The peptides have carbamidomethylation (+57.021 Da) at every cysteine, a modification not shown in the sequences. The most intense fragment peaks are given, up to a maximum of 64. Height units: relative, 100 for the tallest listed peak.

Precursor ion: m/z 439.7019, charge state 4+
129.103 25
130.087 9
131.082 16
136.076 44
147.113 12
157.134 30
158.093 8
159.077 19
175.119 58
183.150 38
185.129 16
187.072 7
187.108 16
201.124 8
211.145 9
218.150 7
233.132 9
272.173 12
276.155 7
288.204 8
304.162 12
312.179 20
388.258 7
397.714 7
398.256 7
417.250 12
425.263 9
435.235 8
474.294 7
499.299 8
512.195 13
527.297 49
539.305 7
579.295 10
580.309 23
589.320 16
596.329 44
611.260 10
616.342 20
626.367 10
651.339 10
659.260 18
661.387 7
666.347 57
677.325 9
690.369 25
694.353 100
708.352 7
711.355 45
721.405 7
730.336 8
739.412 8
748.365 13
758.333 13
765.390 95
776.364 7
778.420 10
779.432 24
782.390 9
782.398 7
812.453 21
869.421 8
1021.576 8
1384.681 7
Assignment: FGMHADVESADGNIHR
Match confidence: 99%
Alternatives: -
PTMs: none | Elemental formula: C73H110N24O25S | Calculated mass: 1754.7795 Da | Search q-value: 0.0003 | From protein: Small ribosomal subunit biogenesis GTPase RsgA (rsgA, A0A7H8U9W5) | Neutral mass: 1754.778 Da
Peak identities: 158.093 (y1-NH3) | 175.119 (y1) | 312.179 (y2) | 425.263 (y3) | 539.305 (y4) | 579.295 (y5-NH3) | 596.329 (y5) | 659.260 (b6) | 711.355 (y6) | 730.336 (a7) | 758.333 (b7) | 776.364 (y14^2+) | 782.390 (y7) | 869.421 (y8)

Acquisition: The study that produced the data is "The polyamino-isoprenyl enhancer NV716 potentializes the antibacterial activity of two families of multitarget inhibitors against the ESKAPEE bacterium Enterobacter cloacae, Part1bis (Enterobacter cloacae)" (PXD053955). Organism of origin: Enterobacter cloacae. Conditions of this sample: strain: ATCC 23355; material: cell lysate; extract: streptavidin enrichment of click-labelled proteins. Protease: trypsin. Which instrument? Q Exactive Plus. Peaks come from MaxQuant's processed lists, in which most multiply charged fragments are given as 1+.